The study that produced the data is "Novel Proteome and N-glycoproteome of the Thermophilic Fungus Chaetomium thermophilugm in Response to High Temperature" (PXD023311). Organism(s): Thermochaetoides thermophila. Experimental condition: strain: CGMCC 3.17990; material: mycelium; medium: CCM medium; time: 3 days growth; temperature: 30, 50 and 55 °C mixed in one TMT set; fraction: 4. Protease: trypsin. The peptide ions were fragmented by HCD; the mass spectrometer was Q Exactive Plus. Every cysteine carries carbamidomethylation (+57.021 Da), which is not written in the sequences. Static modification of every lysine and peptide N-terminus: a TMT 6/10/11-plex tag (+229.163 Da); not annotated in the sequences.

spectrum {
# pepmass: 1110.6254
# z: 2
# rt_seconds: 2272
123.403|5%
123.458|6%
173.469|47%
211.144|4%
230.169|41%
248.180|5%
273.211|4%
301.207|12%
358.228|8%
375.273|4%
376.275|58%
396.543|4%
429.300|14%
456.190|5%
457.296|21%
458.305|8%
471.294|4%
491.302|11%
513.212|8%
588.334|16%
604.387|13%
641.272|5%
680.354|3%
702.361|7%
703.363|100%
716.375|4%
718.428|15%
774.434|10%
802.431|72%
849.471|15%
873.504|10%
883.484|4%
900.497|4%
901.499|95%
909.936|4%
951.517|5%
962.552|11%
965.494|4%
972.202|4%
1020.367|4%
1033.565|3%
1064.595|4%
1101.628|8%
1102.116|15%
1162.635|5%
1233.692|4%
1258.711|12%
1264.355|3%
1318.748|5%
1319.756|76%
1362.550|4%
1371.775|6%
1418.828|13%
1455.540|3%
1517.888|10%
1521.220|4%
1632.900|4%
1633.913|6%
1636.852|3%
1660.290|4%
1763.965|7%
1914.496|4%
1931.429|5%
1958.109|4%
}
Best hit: AGVMDVVPLFLMNLDK
Match confidence: 99%
Other possibilities: -
Modifications: only the fixed ones; Calculated mass: 2219.2464 Da; Cleavages seen: 13 of 15; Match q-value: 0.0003; Observed mass: 2219.236 Da; Order taken from the database: P8-F10
Peak labels:
b5 703.363
b7 901.499
y9 1319.756
b6 802.431
y1 376.275
whole tag 230.169
b3 457.296
b4 588.334
y5 849.471
precursor-17^2+ 1102.116
y4 718.428
a3 429.300
y10 1418.828
y3 604.387
b10 1258.711
b1 301.207
y6 962.552
y2 491.302
y11 1517.888
a6 774.434
a7 873.504
b2 358.228
precursor-18^2+ 1101.628
y13 1763.965
b11 1371.775
y15-18^2+ 951.517
a1 273.211
internal-PLFLMN 716.375
internal-PLFL 471.294
internal-PL 211.144
b7-18 883.484